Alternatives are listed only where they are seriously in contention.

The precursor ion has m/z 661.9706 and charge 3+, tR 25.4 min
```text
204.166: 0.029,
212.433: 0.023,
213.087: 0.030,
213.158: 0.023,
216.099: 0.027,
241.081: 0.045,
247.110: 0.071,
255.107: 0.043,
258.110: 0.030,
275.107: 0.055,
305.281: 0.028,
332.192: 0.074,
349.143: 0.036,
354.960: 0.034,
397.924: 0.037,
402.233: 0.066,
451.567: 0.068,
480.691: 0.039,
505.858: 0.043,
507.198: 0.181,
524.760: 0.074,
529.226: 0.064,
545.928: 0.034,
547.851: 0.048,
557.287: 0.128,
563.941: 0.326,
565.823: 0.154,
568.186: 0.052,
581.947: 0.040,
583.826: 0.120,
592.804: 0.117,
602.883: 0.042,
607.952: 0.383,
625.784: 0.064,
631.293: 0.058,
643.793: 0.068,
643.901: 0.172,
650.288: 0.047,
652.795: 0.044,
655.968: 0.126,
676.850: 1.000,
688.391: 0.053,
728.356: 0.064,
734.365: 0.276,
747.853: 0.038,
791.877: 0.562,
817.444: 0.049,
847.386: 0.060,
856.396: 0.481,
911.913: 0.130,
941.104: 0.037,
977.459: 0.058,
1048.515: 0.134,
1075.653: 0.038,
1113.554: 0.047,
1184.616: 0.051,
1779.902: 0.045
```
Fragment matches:
ion	m/z
y4	332.19
y8	728.36
y11	1113.55
y11++	557.29
y12	1184.62
y12++	592.80
y14++	676.85
y15++	734.37
y16++	791.88
y17++	856.40
y17-H2O++	847.39
y18-NH3++	911.91
b3-H2O	255.11
precursor-H2O+++	655.97
internal-DP	213.09
internal-SQ	216.10
internal-QE	258.11
Shortlist:
#1 GSQEDDPAATQRPPSN[+0.9840]GGAK: 90%
Modifications: deamidation on N16; Molecular formula: C79H126N26O34; Mass error: -1.5 ppm; Cleavages seen: 8 of 19; Neutral mass: 1982.890 Da

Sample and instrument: Taxonomy: Homo sapiens. The sample: run type: fraction series; material: cell lysate tryptic digest; method: 2D SCX-RP UHPLC-MS/MS, short gradients; fraction: SCX 20 mM salt step. Protease: trypsin. Fragment ions were generated by HCD.